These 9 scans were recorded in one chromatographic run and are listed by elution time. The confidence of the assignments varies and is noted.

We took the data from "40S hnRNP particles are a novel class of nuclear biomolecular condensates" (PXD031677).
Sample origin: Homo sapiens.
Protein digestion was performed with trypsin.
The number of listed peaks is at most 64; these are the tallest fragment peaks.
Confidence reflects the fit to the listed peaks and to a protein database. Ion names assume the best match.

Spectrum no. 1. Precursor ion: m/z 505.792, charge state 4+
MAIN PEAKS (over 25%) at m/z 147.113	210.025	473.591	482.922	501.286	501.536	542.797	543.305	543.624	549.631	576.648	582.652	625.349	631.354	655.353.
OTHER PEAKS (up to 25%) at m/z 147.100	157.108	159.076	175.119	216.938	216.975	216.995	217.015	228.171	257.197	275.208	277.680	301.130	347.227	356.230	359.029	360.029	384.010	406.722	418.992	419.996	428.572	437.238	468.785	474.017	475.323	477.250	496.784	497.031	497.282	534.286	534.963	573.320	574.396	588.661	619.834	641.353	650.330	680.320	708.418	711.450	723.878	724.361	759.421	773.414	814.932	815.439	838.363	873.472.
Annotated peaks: 147.113 y1 +K, 275.208 y2 +K, 475.323 y4 +TV, 574.396 y5 +V, 711.450 y6 +H, 356.230 y6²⁺, 468.785 y9²⁺ +PGA, 277.680 b5²⁺, 406.722 b7²⁺ +EE, 542.797 b10²⁺ +SGK, 619.834 b12²⁺ +PG, 655.353 b13²⁺ +A, 437.238 b13³⁺, 723.878 b14²⁺ +H, 482.922 b14³⁺, 773.414 b15²⁺ +V, 549.631 b16³⁺ +T, 873.472 b17²⁺ +V, 582.652 b17³⁺, 625.349 b18³⁺ +K, 257.197 y2-H2O, 347.227 y6-H2O²⁺, 534.286 b10-NH3²⁺, 814.932 b16-H2O²⁺, 501.286 precursor-H2O⁴⁺, 501.536 precursor-NH3⁴⁺, 228.171 int(VK), 815.439 b16-H2O²⁺ M+1
Best match: RAVAREESGKPGAHVTVKK
Estimated probability: 99%
Not ruled out: n/a
Mods: none
Elemental formula: C86H150N30O26
Explained intensity: 57%
From protein: Heterogeneous nuclear ribonucleoproteins A2/B1 (HNRNPA2B1, P22626)
Location: 95-113
Taxon: Homo sapiens
Precursor neutral mass: 2019.139 Da

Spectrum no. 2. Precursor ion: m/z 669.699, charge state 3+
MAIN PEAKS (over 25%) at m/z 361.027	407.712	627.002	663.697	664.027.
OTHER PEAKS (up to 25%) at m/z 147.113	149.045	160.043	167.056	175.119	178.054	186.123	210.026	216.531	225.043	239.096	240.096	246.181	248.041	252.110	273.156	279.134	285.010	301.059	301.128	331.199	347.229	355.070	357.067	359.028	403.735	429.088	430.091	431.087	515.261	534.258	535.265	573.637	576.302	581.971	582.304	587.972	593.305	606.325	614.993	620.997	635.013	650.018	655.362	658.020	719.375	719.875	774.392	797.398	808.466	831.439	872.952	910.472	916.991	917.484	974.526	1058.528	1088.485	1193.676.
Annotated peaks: 147.113 y1 +K, 246.181 y2 +V, 347.229 y3 +T, 1193.676 y11, 719.375 y13²⁺ +ED, 407.712 b7²⁺, 515.261 b9²⁺ +SQ, 593.305 b10²⁺ +R, 774.392 b14²⁺, 916.991 y17-H2O²⁺, 917.484 y17-NH3²⁺, 872.952 b16-NH3²⁺, 663.697 precursor-H2O³⁺, 664.027 precursor-NH3³⁺, 719.875 y13²⁺ M+1
Best match: RAVSREDSQRPGAHLTVK
Estimated probability: 90%
Not ruled out: n/a
Mods: none
Elemental formula: C83H143N31O27
Explained intensity: 42%
Precursor neutral mass: 2006.075 Da

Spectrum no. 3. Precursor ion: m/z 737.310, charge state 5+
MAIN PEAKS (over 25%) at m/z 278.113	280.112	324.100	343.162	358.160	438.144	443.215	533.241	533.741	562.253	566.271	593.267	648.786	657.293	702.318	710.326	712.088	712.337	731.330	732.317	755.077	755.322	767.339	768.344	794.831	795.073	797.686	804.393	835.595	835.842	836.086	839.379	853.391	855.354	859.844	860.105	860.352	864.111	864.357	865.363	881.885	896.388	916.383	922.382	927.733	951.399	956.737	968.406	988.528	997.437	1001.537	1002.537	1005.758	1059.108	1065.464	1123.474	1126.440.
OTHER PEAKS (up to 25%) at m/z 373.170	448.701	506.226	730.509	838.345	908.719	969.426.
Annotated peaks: 443.215 y3 +HMR, 702.318 y5 +C(cam)V, 839.379 y6 +H, 896.388 y7 +G, 448.701 y7²⁺, 997.437 y8 +T, 593.267 y10²⁺ +ST, 657.293 y11²⁺ +Q, 860.352 y23³⁺, 343.162 b3 +DLN, 506.226 b4 +Y, 1126.440 b30³⁺, 648.786 y11-NH3²⁺
Best match: DLNYC(cam)FSGM(ox)SDHRYGDGGSSFQSTTGHC(cam)VHMR
Estimated probability: 90%
Not ruled out: n/a
Mods: carbamidomethylation on C5, oxidation on M9 and carbamidomethylation on C28
Elemental formula: C151H220N48O53S4
Explained intensity: 18%
From protein: Heterogeneous nuclear ribonucleoprotein H2 (HNRNPH2, P55795)
Location: 263-294
Taxon: Homo sapiens
Precursor neutral mass: 3681.514 Da

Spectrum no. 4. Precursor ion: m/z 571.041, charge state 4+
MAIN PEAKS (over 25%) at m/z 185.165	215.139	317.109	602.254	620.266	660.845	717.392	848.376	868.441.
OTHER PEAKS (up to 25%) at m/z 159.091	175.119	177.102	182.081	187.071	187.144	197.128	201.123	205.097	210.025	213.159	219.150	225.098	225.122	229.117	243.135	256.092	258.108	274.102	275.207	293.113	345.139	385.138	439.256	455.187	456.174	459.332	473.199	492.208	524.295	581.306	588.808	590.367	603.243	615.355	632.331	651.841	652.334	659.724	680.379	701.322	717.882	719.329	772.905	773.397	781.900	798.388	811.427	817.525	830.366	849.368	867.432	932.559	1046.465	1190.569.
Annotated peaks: 275.207 y2 +KK, 459.332 y4 +AL, 590.367 y5 +M, 817.525 y7 +VK, 932.559 y8 +D, 524.295 y9²⁺ +D, 588.808 y10²⁺ +E, 632.331 y11²⁺ +S, 660.845 y12²⁺ +G, 717.392 y13²⁺ +L, 781.900 y14²⁺ +E, 473.199 b5, 620.266 b6 +F, 719.329 b7 +V, 848.376 b8 +E, 651.841 y12-H2O²⁺, 652.334 y12-NH3²⁺, 772.905 y14-H2O²⁺, 773.397 y14-NH3²⁺, 256.092 b3-NH3, 385.138 b4-NH3, 455.187 b5-H2O, 456.174 b5-NH3, 602.254 b6-H2O, 603.243 b6-NH3, 701.322 b7-H2O, 830.366 b8-H2O, 187.071 int(GE), 201.123 int(VE-CO), 215.139 int(EL-CO), 225.122 int(EL-H2O), 229.117 int(VE), 243.135 int(EL), 258.108 int(GEA), 274.102 int(SGE), 345.139 int(SGEA)
Best match: QSGEAFVELGSEDDVKMALKK
Estimated probability: 99%
Not ruled out: n/a
Mods: none
Elemental formula: C98H161N25O35S
Explained intensity: 62%
From protein: Heterogeneous nuclear ribonucleoprotein F (HNRNPF, P52597)
Location: 53-73
Taxon: Homo sapiens
Precursor neutral mass: 2280.135 Da

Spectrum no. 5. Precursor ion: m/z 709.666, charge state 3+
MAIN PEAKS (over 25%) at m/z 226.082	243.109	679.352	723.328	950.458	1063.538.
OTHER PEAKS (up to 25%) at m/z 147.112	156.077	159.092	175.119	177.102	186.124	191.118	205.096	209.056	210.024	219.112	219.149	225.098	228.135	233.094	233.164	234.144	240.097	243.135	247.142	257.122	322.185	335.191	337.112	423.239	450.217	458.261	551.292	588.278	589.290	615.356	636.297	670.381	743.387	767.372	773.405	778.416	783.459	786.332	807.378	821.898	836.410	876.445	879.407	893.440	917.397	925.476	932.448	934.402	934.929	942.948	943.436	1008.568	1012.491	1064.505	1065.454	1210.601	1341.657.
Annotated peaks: 147.112 y1 +K, 234.144 y2 +S, 335.191 y3 +T, 450.217 y4 +D, 636.297 y5 +W, 723.328 y6 +S, 836.410 y7 +L, 893.440 y8 +G, 950.458 y9 +G, 1063.538 y10 +I, 1210.601 y11 +F, 1341.657 y12 +M, 942.948 y17²⁺, 243.109 b2 +NQ, 786.332 b7, 159.092 y3-H2O²⁺, 932.448 y9-H2O, 225.098 b2-H2O, 226.082 b2-NH3, 186.124 int(GK), 228.135 int(IGG), 257.122 int(QQ)
Best match: NQQDDGKMFIGGLSWDTSK
Estimated probability: 99%
Not ruled out: n/a
Mods: none
Elemental formula: C91H139N25O32S
Explained intensity: 53%
From protein: Heterogeneous nuclear ribonucleoprotein D-like (HNRNPDL, O14979)
Location: 143-161
Taxon: Homo sapiens
Precursor neutral mass: 2125.976 Da

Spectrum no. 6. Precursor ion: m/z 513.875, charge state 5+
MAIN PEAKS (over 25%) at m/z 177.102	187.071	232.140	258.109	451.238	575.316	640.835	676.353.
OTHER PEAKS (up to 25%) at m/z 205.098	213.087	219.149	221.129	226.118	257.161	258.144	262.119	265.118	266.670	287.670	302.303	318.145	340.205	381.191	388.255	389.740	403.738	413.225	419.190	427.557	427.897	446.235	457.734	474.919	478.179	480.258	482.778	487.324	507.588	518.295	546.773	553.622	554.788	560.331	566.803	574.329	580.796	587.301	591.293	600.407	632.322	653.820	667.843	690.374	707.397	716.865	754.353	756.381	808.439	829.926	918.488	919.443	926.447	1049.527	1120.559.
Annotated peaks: 388.255 y3 +IQK, 487.324 y4 +V, 600.407 y5 +I, 756.381 y13²⁺, 829.926 y14²⁺ +F, 553.622 y14³⁺, 587.301 y15³⁺ +T, 560.331 b5, 707.397 b6 +F, 403.738 b7²⁺ +V, 919.443 b16²⁺, 257.161 y2-H2O, 258.144 y2-NH3, 690.374 b6-NH3
Best match: KRGFAFVTFDDHDSVDKIVIQK
Estimated probability: 90%
Not ruled out: n/a
Mods: none
Elemental formula: C117H181N31O34
Explained intensity: 10%
Precursor neutral mass: 2564.339 Da

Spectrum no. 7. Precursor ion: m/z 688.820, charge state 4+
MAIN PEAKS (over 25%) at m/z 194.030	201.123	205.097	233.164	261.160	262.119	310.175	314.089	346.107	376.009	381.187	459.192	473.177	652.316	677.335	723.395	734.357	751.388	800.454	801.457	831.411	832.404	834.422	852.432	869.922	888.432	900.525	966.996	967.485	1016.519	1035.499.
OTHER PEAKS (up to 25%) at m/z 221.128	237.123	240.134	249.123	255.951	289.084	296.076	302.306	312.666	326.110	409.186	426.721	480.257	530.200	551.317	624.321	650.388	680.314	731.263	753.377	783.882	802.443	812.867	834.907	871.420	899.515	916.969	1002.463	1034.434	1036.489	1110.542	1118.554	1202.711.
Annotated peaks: 812.867 y15²⁺, 652.316 b6, 751.388 b7 +V, 852.432 b8 +T, 426.721 b8²⁺, 734.357 b7-NH3, 834.422 b8-H2O, 1110.542 b10-H2O, 624.321 a6, 723.395 a7
Best match: SRGFGFVTFENIDDAKDAMMAMNGK
Estimated probability: 60%
Not ruled out: something unlisted (40%)
Precursor neutral mass: 2751.251 Da

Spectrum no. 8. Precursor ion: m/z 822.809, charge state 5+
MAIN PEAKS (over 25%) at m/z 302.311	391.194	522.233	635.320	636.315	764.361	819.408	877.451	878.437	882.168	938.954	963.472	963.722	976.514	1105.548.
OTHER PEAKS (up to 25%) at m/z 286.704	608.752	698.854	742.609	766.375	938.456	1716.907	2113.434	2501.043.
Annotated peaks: 391.194 y3 +TDR, 522.233 y4 +M, 635.320 y5 +I, 764.361 y6 +E, 877.451 y7 +I, 976.514 y8 +V, 1105.548 y9 +E, 819.408 precursor-NH3⁵⁺
Best match: IFVGGIKEDTEEHHLRDYFEQYGKIEVIEIMTDR
Estimated probability: 60%
Not ruled out: something unlisted (40%)
Precursor neutral mass: 4109.009 Da

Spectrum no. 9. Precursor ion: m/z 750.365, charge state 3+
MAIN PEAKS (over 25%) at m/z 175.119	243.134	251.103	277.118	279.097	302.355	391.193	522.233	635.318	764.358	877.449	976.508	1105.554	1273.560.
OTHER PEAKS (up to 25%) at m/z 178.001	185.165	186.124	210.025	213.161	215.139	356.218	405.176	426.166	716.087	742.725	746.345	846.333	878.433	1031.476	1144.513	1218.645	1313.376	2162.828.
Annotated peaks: 175.119 y1 +R, 391.193 y3 +TD, 522.233 y4 +M, 635.318 y5 +I, 764.358 y6 +E, 877.449 y7 +I, 976.508 y8 +V, 1105.554 y9 +E, 1218.645 y10 +I, 279.097 b2 +DY, 426.166 b3 +F, 846.333 b6 +EQY, 1273.560 b10, 746.345 y6-H2O, 251.103 a2, 185.165 int(VI-CO), 186.124 int(GK), 213.161 int(VI), 215.139 int(IE-CO), 243.134 int(IE), 277.118 int(FE), 356.218 int(IEI), 405.176 int(FEQ)
Best match: DYFEQYGKIEVIEIMTDR
Estimated probability: 99%
Not ruled out: n/a
Mods: none
Elemental formula: C101H153N23O33S
Explained intensity: 84%
Precursor neutral mass: 2248.073 Da